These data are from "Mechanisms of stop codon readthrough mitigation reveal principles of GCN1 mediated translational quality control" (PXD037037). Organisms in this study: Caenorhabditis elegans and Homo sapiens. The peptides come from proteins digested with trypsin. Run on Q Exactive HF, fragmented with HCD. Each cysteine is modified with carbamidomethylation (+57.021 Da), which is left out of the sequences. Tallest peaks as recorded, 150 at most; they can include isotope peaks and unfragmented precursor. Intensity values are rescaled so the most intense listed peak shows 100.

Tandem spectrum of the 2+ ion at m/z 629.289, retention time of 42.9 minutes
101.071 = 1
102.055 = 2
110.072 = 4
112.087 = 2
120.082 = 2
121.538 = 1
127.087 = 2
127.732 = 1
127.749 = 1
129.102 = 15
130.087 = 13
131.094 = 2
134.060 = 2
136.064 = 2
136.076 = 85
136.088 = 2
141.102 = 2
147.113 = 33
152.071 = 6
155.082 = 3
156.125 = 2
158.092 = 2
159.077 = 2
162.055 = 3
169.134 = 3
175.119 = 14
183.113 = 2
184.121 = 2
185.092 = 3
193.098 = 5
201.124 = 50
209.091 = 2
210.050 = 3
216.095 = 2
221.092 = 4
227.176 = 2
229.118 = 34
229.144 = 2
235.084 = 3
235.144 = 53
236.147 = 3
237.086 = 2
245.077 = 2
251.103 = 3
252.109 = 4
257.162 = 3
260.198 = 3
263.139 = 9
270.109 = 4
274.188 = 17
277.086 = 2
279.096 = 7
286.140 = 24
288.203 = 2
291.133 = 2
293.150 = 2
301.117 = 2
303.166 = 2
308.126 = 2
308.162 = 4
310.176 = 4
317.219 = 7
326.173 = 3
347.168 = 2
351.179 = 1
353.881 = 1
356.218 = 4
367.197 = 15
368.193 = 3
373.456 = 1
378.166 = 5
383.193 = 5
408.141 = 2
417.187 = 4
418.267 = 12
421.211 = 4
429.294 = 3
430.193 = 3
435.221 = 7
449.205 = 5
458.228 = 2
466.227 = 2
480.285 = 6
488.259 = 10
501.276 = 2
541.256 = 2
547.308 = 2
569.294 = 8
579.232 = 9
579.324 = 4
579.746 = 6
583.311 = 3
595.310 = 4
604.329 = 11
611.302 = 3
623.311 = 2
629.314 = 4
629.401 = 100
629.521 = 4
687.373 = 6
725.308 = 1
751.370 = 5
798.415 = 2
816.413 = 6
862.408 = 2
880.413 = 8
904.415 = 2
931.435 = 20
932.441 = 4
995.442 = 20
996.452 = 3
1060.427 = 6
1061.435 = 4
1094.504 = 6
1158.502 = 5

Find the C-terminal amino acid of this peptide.
K, that is, lysine.

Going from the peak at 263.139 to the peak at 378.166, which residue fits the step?
Difference 115.027, in line with aspartate (D) (residue mass 115.027).

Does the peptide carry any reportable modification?
Yes. The peptide carries the following: oxidation on M5.

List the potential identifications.
VYDEM[Oxidation]GETGLK (99%)

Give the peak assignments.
[(102.055, "imm. E"), (129.102, "y1-H2O"), (130.087, "y1-NH3"), (136.076, "imm. Y"), (147.113, "y1"), (235.144, "a2"), (236.147, "a2+i"), (260.198, "y2"), (263.139, "b2"), (317.219, "y3"), (378.166, "b3"), (408.141, "internal YDE"), (418.267, "y4"), (547.308, "y5"), (604.329, "y6"), (687.373, "y7-CH4SO"), (751.370, "y7"), (816.413, "y8-CH4SO"), (880.413, "y8"), (931.435, "y9-CH4SO"), (932.441, "y9-CH4SO+i"), (995.442, "y9"), (996.452, "y9+i"), (1094.504, "y10-CH4SO"), (1158.502, "y10")]

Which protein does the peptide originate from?
J domain-containing protein (dnj-14, E5QCE7, Caenorhabditis elegans), residues 99 to 109.

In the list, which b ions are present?
b2 and b3.

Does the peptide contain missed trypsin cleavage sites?
Zero missed sites.

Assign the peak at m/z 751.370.
The ion observed at m/z 751.370 is y7. It represents the last 7 residues (MGETGLK), charge 1+.